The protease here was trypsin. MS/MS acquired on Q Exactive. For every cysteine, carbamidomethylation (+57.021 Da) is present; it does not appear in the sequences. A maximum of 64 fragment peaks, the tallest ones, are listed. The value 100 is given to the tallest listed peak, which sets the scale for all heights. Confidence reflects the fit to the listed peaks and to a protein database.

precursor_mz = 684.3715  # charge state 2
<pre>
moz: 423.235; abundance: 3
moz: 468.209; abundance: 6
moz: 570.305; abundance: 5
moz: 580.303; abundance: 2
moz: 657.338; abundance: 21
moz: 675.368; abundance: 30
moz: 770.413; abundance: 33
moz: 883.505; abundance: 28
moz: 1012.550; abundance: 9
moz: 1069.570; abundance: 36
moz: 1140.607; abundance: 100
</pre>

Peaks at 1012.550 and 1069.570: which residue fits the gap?
Gap of 57.020 observed, consistent with residue mass 57.021 for glycine (G).

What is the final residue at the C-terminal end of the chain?
Arginine (R).

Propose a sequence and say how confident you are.
1. QVAGEILSFFTR [confident]

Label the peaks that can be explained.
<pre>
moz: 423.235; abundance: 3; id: y3
moz: 468.209; abundance: 6; id: b5-NH3
moz: 570.305; abundance: 5; id: y4
moz: 580.303; abundance: 2; id: n/a
moz: 657.338; abundance: 21; id: y5
moz: 675.368; abundance: 30; id: prec-H2O^2
moz: 770.413; abundance: 33; id: n/a
moz: 883.505; abundance: 28; id: y7
moz: 1012.550; abundance: 9; id: y8
moz: 1069.570; abundance: 36; id: y9
moz: 1140.607; abundance: 100; id: y10
</pre>

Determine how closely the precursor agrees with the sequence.
Compared with the calculated m/z (684.3695), the error amounts to +2.9 ppm.